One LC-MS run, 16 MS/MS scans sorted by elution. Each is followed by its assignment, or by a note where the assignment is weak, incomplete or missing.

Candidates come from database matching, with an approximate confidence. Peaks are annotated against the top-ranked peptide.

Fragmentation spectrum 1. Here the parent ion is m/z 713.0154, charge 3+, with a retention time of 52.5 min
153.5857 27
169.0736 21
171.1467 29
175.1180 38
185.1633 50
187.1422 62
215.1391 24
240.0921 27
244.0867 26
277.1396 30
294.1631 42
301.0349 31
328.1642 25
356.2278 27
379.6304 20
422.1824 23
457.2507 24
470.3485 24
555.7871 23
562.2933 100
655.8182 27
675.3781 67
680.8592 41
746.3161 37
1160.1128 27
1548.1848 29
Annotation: [(175.1180, "y1"), (562.2933, "y6"), (675.3781, "y7"), (746.3161, "b7"), (422.1824, "b8^2+")]
Leading candidate: M(ox)TTTHSAPFTLEQIGTGTAR isolated at M+1
ID confidence: 90%
Competing matches: none

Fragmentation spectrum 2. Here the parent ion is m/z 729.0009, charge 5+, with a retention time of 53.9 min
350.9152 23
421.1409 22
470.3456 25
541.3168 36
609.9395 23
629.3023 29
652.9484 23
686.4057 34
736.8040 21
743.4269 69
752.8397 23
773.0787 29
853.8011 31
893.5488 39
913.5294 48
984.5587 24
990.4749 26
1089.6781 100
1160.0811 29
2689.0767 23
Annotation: [(686.4057, "y6"), (743.4269, "y7"), (913.5294, "y9"), (984.5587, "y10"), (541.3168, "y11^2+")]
Leading candidate: LQPNKPNKPNKQEKPLLGITM(ox)GDPAGIGPEVITK isolated at M+2
ID confidence: 30%
Competing matches: LQPNKPN(deam)KPNKQEKPLLGITM(ox)GDPAGIGPEVITK isolated at M+1, 10%; LQPNKPNKPN(deam)KQEKPLLGITM(ox)GDPAGIGPEVITK isolated at M+1, 10%; LQPN(deam)KPNKPNKQEKPLLGITM(ox)GDPAGIGPEVITK isolated at M+1, 5%

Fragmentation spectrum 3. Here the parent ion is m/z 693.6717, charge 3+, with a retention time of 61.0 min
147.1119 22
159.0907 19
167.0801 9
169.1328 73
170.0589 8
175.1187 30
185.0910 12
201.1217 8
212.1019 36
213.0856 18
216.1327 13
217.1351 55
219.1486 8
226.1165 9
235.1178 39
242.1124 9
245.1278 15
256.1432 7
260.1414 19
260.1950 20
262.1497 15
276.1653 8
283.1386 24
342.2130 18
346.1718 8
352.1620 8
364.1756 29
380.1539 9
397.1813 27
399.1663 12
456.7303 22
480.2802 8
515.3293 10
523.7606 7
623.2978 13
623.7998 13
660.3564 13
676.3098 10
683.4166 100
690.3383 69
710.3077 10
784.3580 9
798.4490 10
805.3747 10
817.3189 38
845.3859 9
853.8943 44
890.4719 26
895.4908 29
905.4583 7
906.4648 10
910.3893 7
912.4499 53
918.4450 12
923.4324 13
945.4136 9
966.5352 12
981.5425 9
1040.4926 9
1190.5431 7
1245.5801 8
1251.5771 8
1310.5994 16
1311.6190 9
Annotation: [(147.1119, "y1"), (260.1950, "y2"), (480.2802, "y4"), (890.4719, "y8"), (1310.5994, "y11"), (805.3747, "y14^2+"), (853.8943, "y15^2+"), (245.1278, "b2"), (845.3859, "y15-NH3^2+"), (217.1351, "a2"), (159.0907, "W immonium")]
Leading candidate: LMKPNANPWDPNAQGYLK with a sodium ion in place of a proton (+21.982 Da); the site is not settled
ID confidence: 40%
Competing matches: none

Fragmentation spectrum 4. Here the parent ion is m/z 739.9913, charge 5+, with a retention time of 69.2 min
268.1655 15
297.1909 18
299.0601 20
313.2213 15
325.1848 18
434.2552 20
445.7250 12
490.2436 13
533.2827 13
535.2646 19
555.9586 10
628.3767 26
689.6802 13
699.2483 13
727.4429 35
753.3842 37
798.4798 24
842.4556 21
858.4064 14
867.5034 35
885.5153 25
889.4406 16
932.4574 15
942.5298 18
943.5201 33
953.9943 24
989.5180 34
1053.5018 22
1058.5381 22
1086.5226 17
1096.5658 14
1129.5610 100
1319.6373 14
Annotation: [(943.5201, "y9"), (1058.5381, "y10"), (1129.5610, "y21^2+"), (753.3842, "y21^3+"), (628.3767, "b6"), (727.4429, "b7"), (798.4798, "b8"), (885.5153, "b9"), (867.5034, "b9-H2O"), (434.2552, "b9-H2O^2+"), (268.1655, "internal-PAV"), (325.1848, "internal-PVQ"), (533.2827, "internal-PVQAH")]
Leading candidate: RLLTGSVASVEGPAVPVQAHSLC(cam)VHADTPEAVSLAR isolated at M+1
ID confidence: 60%
Competing matches: none

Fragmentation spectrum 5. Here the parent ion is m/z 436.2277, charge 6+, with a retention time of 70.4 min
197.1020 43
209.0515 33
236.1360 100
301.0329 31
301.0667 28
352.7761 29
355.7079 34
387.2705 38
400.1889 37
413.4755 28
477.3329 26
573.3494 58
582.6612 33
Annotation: [(387.2705, "y3"), (573.3494, "y4"), (355.7079, "y5^2+"), (400.1889, "b4"), (197.1020, "b2-NH3")]
Leading candidate: GREGVAELHFPGLHEEAAHWLVR isolated at M+2
ID confidence: 60%
Competing matches: none

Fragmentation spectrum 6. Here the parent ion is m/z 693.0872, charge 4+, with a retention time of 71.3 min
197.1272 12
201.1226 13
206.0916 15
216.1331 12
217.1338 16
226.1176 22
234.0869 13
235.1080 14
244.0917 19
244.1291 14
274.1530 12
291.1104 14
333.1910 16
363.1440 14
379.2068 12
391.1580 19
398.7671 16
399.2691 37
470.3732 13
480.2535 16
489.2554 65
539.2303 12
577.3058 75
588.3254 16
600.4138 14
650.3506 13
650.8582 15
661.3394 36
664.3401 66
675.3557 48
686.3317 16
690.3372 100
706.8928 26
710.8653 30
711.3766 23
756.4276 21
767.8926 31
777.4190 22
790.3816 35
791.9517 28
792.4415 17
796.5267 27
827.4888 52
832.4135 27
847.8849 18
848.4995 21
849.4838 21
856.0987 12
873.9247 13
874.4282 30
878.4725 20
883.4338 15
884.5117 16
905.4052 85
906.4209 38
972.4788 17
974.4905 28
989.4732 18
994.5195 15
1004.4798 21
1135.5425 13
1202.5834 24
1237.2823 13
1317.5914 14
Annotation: [(489.2554, "y3"), (588.3254, "y4"), (675.3557, "y5"), (790.3816, "y6"), (905.4052, "y7"), (1004.4798, "y8"), (874.4282, "y23^3+"), (333.1910, "b3"), (577.3058, "b5"), (480.2535, "b8^2+"), (661.3394, "b12^2+"), (710.8653, "b13^2+"), (767.8926, "b14^2+"), (832.4135, "b15^2+"), (873.9247, "b16-H2O^2+")]
Leading candidate: FGKPFERPFGTGVNETVDDSVWQR isolated at M+1
ID confidence: 98%
Competing matches: none

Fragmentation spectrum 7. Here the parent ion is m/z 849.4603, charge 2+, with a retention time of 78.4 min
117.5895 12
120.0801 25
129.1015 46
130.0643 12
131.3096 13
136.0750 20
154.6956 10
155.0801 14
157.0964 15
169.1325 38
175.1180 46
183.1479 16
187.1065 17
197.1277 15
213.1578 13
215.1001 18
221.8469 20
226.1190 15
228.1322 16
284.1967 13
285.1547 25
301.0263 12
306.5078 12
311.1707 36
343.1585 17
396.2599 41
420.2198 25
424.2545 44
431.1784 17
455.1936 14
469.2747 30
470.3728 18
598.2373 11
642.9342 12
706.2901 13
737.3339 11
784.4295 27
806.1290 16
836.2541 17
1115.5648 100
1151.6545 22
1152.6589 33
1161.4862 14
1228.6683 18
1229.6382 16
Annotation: [(175.1180, "y1"), (420.2198, "y4"), (1115.5648, "y11"), (157.0964, "b2"), (285.1547, "b3"), (469.2747, "b5"), (129.1015, "a2")]
Leading candidate: GVQLALPEGALLDSGTR isolated at M+1
ID confidence: 65%
Competing matches: none

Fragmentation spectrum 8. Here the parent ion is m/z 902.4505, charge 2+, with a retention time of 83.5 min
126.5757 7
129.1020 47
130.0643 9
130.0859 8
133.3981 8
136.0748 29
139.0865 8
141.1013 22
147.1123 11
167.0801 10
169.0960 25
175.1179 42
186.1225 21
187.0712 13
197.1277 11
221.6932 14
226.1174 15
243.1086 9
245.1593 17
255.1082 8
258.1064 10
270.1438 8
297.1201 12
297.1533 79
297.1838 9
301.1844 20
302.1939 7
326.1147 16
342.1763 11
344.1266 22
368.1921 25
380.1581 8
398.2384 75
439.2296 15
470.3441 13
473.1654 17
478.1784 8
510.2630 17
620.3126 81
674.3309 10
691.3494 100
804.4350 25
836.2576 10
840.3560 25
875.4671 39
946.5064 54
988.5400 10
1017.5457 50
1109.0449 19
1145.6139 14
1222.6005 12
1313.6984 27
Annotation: [(175.1179, "y1"), (620.3126, "y5"), (691.3494, "y6"), (804.4350, "y7"), (875.4671, "y8"), (946.5064, "y9"), (1017.5457, "y10"), (1145.6139, "y11"), (1313.6984, "y13"), (674.3309, "y6-NH3"), (840.3560, "b8-NH3"), (297.1533, "internal-PAQ"), (342.1763, "internal-AQAA"), (368.1921, "internal-PAQA"), (439.2296, "internal-PAQAA"), (510.2630, "internal-PAQAAA")]
Leading candidate: C(cam)SIEPAQAAAIAPSFNR isolated at M+1
ID confidence: 90%
Competing matches: none

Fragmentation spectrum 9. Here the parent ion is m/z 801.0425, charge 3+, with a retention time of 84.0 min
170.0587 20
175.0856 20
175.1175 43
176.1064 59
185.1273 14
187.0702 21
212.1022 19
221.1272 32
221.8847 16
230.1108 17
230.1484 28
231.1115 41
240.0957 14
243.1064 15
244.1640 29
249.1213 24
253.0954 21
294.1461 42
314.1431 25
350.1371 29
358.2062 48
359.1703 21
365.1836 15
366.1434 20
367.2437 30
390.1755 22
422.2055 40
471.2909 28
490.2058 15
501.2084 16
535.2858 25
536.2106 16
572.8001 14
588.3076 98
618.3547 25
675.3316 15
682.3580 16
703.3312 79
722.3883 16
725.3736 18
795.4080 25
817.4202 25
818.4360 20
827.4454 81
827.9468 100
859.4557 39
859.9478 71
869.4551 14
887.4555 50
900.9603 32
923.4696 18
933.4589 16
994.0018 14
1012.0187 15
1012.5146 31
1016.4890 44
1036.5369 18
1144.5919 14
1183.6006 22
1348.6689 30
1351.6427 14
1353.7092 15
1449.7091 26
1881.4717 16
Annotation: [(294.1461, "y2"), (365.1836, "y3"), (422.2055, "y4"), (535.2858, "y5"), (682.3580, "y6"), (187.0702, "b2"), (350.1371, "b3"), (536.2106, "b4"), (230.1484, "y2-CH4SO"), (358.2062, "y4-CH4SO"), (471.2909, "y5-CH4SO"), (618.3547, "y6-CH4SO")]
Leading candidate: ADYWMPLRPESDGSLFLGAM(ox)K isolated at M+1
ID confidence: 90%
Competing matches: none

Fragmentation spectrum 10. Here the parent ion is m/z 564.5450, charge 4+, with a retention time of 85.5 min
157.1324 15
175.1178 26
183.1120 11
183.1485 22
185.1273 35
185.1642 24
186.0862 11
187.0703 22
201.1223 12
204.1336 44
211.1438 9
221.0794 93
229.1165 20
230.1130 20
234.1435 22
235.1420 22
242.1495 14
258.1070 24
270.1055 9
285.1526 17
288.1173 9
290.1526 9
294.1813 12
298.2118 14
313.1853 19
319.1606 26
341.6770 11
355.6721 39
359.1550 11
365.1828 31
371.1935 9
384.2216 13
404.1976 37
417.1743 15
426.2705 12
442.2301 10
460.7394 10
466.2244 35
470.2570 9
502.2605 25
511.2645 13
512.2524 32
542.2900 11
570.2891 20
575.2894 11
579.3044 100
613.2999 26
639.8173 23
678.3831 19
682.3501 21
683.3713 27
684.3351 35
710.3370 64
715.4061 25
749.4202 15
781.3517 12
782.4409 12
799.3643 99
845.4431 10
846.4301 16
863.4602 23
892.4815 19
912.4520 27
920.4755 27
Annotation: [(204.1336, "y2"), (319.1606, "y3"), (466.2244, "y4"), (678.3831, "y6"), (749.4202, "y7"), (863.4602, "y8"), (579.3044, "b5"), (290.1526, "b5^2+"), (710.3370, "b6"), (355.6721, "b6^2+"), (404.1976, "b7^2+"), (920.4755, "b8"), (460.7394, "b8^2+"), (511.2645, "b9^2+"), (575.2894, "b10^2+"), (639.8173, "b11^2+"), (845.4431, "y8-H2O"), (846.4301, "y8-NH3"), (502.2605, "b9-H2O^2+"), (892.4815, "a8"), (285.1526, "internal-NAV"), (359.1550, "internal-TQE"), (371.1935, "internal-QEI")]
Leading candidate: RHGVEMPITQEINAVLFDGK isolated at M+1
ID confidence: 99%
Competing matches: none

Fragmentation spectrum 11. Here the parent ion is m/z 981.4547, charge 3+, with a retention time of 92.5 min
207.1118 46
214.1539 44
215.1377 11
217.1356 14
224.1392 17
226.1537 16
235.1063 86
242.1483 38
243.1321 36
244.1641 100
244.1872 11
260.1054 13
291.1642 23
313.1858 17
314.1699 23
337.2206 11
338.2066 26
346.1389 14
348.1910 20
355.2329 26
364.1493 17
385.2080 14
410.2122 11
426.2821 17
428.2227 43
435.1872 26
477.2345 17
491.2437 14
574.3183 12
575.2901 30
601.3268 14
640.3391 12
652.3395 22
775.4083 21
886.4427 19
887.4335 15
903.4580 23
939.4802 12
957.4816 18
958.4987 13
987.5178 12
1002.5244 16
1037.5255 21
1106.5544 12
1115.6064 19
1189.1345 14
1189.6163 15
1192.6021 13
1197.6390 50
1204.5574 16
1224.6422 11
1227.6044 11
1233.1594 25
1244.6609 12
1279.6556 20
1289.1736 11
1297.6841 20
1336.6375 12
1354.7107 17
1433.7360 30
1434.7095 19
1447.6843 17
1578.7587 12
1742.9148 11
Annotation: [(244.1641, "y2"), (601.3268, "y5"), (1578.7587, "y14"), (242.1483, "b2"), (355.2329, "b3"), (226.1537, "y2-H2O"), (939.4802, "y8-H2O"), (224.1392, "b2-H2O"), (337.2206, "b3-H2O"), (338.2066, "b3-NH3"), (214.1539, "a2"), (260.1054, "internal-MGA")]
Leading candidate: QLLMTSVSDEMQMGAQAYDQIKNDPK isolated at M+1
ID confidence: 30%
Competing matches: QLLMTSVSDEMQ(deam)MGAQAYDQIKNDPK, 25%

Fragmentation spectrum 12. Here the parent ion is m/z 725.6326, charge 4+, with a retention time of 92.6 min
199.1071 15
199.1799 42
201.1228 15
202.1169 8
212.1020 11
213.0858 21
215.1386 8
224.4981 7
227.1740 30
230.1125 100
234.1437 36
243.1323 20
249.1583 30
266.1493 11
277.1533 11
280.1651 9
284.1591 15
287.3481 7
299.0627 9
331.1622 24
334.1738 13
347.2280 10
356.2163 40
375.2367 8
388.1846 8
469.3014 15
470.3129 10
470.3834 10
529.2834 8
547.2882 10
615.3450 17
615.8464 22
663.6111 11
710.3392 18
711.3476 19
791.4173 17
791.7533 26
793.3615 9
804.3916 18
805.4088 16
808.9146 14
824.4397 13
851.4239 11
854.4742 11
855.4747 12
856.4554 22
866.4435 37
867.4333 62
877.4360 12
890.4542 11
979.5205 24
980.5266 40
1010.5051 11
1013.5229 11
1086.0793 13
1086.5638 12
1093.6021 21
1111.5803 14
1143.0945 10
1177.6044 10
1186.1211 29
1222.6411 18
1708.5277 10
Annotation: [(234.1437, "y2"), (347.2280, "y3"), (615.3450, "y11^2+"), (1186.1211, "y21^2+"), (856.4554, "y23^3+"), (230.1125, "b2"), (331.1622, "b3"), (201.1228, "y4-NH3^2+"), (1177.6044, "y21-NH3^2+"), (212.1020, "b2-H2O"), (213.0858, "b2-NH3"), (202.1169, "a2"), (266.1493, "internal-PVS-H2O"), (284.1591, "internal-PVS"), (615.8464, "y11^2+ M+1")]
Leading candidate: TQTPVSILLVDDDRDNRDLLAEALSK isolated at M+2
ID confidence: 60%
Competing matches: TQTPVSILLVDDDRDN(deam)RDLLAEALSK isolated at M+1, 25%

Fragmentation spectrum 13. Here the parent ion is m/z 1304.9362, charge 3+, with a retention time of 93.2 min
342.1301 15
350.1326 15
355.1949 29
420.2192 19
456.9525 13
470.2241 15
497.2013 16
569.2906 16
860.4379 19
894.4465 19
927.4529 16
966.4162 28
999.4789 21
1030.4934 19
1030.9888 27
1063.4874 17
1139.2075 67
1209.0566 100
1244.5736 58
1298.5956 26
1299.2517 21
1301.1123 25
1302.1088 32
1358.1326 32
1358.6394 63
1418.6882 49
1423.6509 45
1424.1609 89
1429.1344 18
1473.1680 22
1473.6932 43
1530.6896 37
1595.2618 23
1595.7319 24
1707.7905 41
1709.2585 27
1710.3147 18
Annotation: [(420.2192, "y4"), (860.4379, "y8"), (1418.6882, "y13"), (1030.4934, "y19^2+"), (1209.0566, "y22^2+"), (1244.5736, "y23^2+"), (1301.1123, "y24^2+"), (1358.1326, "y25^2+"), (1473.1680, "y27^2+"), (1530.6896, "y28^2+"), (1707.7905, "y31^2+"), (497.2013, "b4"), (966.4162, "b8"), (1423.6509, "b12"), (1298.5956, "precursor-NH3^3+"), (342.1301, "internal-DPE"), (350.1326, "internal-SFD"), (355.1949, "internal-PEK"), (470.2241, "internal-DPEK"), (569.2906, "internal-PEKDV"), (1030.9888, "y19^2+ M+1"), (1358.6394, "y25^2+ M+1")]
Leading candidate: FSFDPEKDVMNLAPMESGERPDTSPIC(cam)PITEASSR isolated at M+2
ID confidence: 90%
Competing matches: none

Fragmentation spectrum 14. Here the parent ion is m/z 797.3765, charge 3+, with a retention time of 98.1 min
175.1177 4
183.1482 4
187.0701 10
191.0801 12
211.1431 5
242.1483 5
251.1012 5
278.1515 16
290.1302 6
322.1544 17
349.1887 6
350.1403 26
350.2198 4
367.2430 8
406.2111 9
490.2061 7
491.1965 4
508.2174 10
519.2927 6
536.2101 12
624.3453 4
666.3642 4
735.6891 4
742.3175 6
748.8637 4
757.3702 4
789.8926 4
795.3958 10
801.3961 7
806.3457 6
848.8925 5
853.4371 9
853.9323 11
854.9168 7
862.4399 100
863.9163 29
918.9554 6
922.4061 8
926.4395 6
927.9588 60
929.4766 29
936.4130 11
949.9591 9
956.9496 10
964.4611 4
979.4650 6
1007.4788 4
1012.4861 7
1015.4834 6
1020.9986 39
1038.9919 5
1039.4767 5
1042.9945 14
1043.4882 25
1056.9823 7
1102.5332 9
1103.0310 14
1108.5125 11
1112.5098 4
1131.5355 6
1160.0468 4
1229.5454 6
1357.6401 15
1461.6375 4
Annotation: [(278.1515, "y2"), (349.1887, "y3"), (406.2111, "y4"), (519.2927, "y5"), (666.3642, "y6"), (1131.5355, "y11"), (1357.6401, "y13"), (757.3702, "y14^2+"), (862.4399, "y16^2+"), (927.9588, "y17^2+"), (1020.9986, "y18^2+"), (1102.5332, "y19^2+"), (1160.0468, "y20^2+"), (187.0701, "b2"), (350.1403, "b3"), (536.2101, "b4"), (742.3175, "b12^2+"), (806.3457, "b14^2+"), (936.4130, "b16^2+"), (1056.9823, "b19^2+"), (748.8637, "y14-NH3^2+"), (853.4371, "y16-H2O^2+"), (853.9323, "y16-NH3^2+"), (918.9554, "y17-H2O^2+"), (1012.4861, "y18-NH3^2+"), (1015.4834, "b8-H2O"), (1112.5098, "b9-H2O"), (508.2174, "a4"), (183.1482, "internal-PL-CO"), (211.1431, "internal-PL"), (242.1483, "internal-GAL"), (367.2430, "internal-PLR"), (1103.0310, "y19^2+ M+1")]
Leading candidate: ADYWMPLRPESDGALFLGAMK and a sodium ion in place of a proton (+21.982 Da), position not fixed by the fragments
ID confidence: 90%
Competing matches: none

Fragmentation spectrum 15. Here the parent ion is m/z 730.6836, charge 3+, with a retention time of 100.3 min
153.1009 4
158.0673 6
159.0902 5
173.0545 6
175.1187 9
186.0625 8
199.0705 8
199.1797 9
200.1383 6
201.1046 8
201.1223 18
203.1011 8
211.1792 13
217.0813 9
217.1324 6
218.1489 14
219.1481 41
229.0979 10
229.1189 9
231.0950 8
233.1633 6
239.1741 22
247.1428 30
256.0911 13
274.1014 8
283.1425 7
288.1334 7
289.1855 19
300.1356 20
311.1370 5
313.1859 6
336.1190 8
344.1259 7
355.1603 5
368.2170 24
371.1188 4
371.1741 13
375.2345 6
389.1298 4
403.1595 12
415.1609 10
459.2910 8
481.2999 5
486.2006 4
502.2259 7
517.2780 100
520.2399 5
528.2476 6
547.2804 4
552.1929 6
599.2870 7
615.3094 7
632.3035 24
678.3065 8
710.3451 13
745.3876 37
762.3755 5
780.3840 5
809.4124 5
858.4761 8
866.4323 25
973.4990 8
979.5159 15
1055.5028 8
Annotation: [(218.1489, "y2"), (289.1855, "y3"), (517.2780, "y5"), (632.3035, "y6"), (745.3876, "y7"), (858.4761, "y8"), (973.4990, "y9"), (247.1428, "b2"), (780.3840, "b7"), (200.1383, "y2-H2O"), (201.1223, "y2-NH3"), (615.3094, "b6-H2O"), (762.3755, "b7-H2O"), (219.1481, "a2"), (173.0545, "internal-DG"), (199.0705, "internal-DT-H2O"), (201.1046, "internal-PM-CO"), (217.0813, "internal-DT"), (229.0979, "internal-PM"), (229.1189, "internal-ID"), (256.0911, "internal-DGT-H2O"), (274.1014, "internal-DGT"), (283.1425, "internal-FY-CO"), (300.1356, "internal-PMA"), (311.1370, "internal-FY"), (336.1190, "internal-YGD"), (344.1259, "internal-DPM"), (371.1741, "internal-PMAA"), (389.1298, "internal-GDTD"), (415.1609, "internal-DPMA")]
Leading candidate: VFIDGTFYGDTDILDPMAAK isolated at M+1
ID confidence: 90%
Competing matches: none

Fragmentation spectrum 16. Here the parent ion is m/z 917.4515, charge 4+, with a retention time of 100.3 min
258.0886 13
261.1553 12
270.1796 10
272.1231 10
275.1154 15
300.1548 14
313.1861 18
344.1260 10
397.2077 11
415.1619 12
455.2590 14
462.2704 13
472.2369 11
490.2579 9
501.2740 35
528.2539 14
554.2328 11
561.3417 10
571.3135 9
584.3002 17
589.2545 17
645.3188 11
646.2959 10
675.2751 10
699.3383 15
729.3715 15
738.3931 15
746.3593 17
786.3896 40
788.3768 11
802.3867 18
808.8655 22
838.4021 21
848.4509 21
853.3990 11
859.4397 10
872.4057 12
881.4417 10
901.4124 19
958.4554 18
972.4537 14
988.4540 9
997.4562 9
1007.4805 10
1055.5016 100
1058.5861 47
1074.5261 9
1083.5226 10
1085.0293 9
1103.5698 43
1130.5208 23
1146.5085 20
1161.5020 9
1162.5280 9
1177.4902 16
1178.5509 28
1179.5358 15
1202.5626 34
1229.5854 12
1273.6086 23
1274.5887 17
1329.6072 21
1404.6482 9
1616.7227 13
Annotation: [(462.2704, "y4"), (561.3417, "y5"), (848.4509, "y8"), (1058.5861, "y10"), (699.3383, "b7"), (1273.6086, "y23-H2O^2+"), (881.4417, "b9-H2O"), (1083.5226, "b11-H2O"), (901.4124, "b17-H2O^2+")]
Leading candidate: GLDPNTTTVMAC(cam)M(ox)SKPVVSIEETEPLSEAVALMK isolated at M+2
ID confidence: 35%
Competing matches: GLDPNTTTVM(ox)AC(cam)MSKPVVSIEETEPLSEAVALMK isolated at M+2, 25%

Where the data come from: Organism: Nitrospira moscoviensis. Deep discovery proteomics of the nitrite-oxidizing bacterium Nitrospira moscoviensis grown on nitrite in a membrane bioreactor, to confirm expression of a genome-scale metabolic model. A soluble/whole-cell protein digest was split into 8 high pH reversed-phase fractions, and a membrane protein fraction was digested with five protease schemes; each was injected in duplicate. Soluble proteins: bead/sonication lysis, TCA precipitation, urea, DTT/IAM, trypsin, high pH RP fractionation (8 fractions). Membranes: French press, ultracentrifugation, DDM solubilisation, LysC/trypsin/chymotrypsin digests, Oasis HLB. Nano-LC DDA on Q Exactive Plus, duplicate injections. Sample conditions: run type: fraction series; strain: M-1; genome: NZ_CP011801.1; material: cells; medium: NOB mineral salts medium with nitrite; setting: membrane bioreactor, steady state; extract: soluble protein fraction, high pH reversed-phase fractionated; fraction: high pH fraction 6. Proteolysis was carried out with trypsin.